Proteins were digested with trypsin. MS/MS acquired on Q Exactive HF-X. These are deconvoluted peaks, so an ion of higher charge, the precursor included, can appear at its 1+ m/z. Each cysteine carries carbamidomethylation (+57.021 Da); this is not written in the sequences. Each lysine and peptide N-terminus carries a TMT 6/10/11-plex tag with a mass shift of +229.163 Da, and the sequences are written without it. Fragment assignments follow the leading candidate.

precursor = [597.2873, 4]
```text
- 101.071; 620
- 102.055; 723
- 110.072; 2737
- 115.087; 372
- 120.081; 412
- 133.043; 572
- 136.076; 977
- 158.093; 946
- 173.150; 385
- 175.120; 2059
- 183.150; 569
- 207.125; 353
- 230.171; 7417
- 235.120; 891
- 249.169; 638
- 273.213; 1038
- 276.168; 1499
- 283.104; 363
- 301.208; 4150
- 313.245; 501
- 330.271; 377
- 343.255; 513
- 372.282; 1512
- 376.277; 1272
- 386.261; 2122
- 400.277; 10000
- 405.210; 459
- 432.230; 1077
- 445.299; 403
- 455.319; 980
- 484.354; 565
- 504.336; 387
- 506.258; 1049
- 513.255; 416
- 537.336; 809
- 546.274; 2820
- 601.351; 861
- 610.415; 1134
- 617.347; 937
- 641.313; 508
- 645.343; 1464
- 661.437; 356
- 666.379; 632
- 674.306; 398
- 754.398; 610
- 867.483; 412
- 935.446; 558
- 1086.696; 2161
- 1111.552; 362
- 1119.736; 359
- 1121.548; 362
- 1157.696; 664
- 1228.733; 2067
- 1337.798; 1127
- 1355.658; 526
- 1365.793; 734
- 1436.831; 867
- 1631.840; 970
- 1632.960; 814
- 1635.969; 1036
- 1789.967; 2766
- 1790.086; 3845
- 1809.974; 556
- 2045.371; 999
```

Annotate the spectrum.
- cleaved tag, 230.17
- b3, 546.27
- imm. H, 110.07
- y1, 175.12
- b4, 645.34
- b2, 432.23
- y1-NH3, 158.09
- a4, 617.35
- imm. E, 102.06
- imm. Q, 101.07
- y6, 754.40
- imm. C(cam), 133.04
- y5, 641.31
- y4, 513.26
- y7, 867.48
- y9, 1111.55

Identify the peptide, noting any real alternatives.
SDNVVEGNCADELLQNSHR [99%]

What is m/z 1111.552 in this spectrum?
That's y9 at m/z 1111.552, in other words the last 9 residues (DELLQNSHR), charge 1+.

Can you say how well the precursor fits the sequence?
A theoretical m/z of 597.2868 puts the error at +0.8 ppm.